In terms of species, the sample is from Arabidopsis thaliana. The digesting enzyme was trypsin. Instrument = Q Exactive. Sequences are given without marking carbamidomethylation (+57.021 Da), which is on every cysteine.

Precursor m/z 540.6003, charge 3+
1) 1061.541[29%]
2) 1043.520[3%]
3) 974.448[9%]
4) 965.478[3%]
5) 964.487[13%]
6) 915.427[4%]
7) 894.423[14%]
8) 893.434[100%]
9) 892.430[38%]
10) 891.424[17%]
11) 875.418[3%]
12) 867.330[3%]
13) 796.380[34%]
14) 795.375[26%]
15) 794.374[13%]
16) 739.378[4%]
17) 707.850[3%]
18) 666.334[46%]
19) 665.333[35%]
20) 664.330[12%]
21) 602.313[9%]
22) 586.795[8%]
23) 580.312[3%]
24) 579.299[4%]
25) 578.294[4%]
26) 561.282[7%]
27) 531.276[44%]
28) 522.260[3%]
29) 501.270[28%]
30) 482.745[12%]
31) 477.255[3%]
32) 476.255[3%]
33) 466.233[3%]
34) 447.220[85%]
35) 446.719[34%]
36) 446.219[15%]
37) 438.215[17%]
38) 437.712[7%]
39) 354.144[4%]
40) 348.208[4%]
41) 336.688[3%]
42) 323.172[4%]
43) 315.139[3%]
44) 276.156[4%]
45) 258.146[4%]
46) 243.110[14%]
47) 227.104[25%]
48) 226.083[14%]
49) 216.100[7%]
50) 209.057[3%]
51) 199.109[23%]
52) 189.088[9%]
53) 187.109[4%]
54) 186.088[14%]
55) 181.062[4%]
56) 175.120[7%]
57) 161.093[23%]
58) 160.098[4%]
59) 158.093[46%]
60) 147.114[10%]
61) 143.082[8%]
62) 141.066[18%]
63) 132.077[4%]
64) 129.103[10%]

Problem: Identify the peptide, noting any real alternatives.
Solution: TSQNQPPQHTPQEK
P(correct): 99%

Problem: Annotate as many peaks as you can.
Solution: 531.276 = y9(2+), 1061.541 = y9, 501.270 = y4, 161.093 = a2, 964.487 = y8, 482.745 = y8(2+), 147.114 = y1, 129.103 = y1-H2O, 189.088 = b2, 602.313 = y5, 586.795 = y10-NH3(2+), 561.282 = int. PPQHT, 739.378 = y6, 276.156 = y2, 323.172 = int. QPP, 258.146 = y2-H2O, 1043.520 = y9-H2O, 707.850 = y12-NH3(2+)